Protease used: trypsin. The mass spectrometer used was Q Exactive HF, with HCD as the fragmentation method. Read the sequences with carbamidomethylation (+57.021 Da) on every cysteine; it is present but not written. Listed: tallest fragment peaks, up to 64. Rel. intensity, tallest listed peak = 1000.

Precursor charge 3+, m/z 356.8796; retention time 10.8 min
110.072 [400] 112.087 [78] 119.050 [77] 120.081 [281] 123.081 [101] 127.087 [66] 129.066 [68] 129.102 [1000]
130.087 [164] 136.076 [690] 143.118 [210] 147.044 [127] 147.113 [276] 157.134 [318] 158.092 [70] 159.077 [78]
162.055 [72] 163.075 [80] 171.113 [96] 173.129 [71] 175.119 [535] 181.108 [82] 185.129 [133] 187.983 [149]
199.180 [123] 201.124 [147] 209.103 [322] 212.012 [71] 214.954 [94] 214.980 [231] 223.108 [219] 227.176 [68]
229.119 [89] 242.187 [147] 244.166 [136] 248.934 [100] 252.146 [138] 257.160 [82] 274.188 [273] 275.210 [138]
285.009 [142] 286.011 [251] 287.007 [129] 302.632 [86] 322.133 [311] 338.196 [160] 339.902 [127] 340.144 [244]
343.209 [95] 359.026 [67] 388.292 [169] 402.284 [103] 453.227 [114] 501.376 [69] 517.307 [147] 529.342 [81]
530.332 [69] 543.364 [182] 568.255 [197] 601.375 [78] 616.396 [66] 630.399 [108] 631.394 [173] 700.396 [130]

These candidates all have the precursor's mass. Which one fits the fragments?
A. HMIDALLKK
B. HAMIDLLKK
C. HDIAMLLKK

Selected: B, HAMIDLLKK.

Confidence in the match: almost certain, 99%
Explained peaks: [(110.072, "immonium H"), (129.102, "y(1)-H2O"), (130.087, "y(1)-NH3"), (147.113, "y(1)"), (181.108, "a(2)"), (209.103, "b(2)"), (275.210, "y(2)"), (322.133, "b(3)-H2O"), (340.144, "b(3)"), (388.292, "y(3)"), (453.227, "b(4)"), (501.376, "y(4)"), (568.255, "b(5)")]